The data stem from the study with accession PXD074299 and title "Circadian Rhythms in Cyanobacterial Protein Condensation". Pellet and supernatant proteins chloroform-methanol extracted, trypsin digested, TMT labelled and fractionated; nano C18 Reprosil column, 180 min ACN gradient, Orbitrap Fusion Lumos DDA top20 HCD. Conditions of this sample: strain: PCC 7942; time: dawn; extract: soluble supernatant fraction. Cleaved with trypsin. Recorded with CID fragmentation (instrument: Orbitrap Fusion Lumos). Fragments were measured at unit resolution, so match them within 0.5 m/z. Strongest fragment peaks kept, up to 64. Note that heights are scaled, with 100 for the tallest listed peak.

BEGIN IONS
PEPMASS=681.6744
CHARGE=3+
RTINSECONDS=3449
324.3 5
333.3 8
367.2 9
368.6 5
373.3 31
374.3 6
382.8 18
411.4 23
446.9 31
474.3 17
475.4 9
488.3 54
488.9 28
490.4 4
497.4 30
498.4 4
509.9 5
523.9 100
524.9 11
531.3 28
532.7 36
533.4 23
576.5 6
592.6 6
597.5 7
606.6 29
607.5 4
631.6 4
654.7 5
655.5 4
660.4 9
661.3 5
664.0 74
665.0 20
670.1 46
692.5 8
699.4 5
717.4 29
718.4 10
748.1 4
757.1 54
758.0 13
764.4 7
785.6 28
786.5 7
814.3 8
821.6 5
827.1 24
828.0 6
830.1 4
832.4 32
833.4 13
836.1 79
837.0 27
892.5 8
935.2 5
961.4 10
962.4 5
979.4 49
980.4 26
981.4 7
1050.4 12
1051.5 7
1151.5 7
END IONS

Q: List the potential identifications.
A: [TMT6plex]-HPSNVGATAFDGEGTPTR, 99%

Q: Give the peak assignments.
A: b4^2+ 333.3 | b1 367.2 | y3 373.3 | y3 iso1 374.3 | b5^2+ 382.8 | b6^2+ 411.4 | b7^2+ 446.9 | y4 474.3 | y9^2+ 490.4 | b8^2+ 497.4 | b9-H2O^2+ 523.9 | y5 531.3 | b9^2+ 532.7 | y11^2+ 576.5 | b10^2+ 606.6 | y6 660.4 | y6 iso1 661.3 | b11^2+ 664.0 | b12^2+ 692.5 | y7-H2O 699.4 | y7 717.4 | y7 iso1 718.4 | b13^2+ 757.1 | b5 764.4 | b14^2+ 785.6 | b6 821.6 | b15-H2O^2+ 827.1 | y8 832.4 | y8 iso1 833.4 | b15^2+ 836.1 | b7 892.5 | b17^2+ 935.2 | y9-H2O 961.4 | y9 979.4 | y9 iso1 980.4 | y10 1050.4 | y10 iso1 1051.5 | y11 1151.5

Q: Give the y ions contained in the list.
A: y3, y4, y5, y6, y7, y8, y9, y10 and y11.

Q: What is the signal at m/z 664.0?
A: m/z 664.0 represents b11^2+, namely the first 11 residues (HPSNVGATAFD), charge 2+.

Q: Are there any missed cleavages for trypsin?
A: None present.

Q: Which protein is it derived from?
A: Modulator of DNA gyrase (Synpcc7942_1289, Q31NQ0), residues 285 to 302.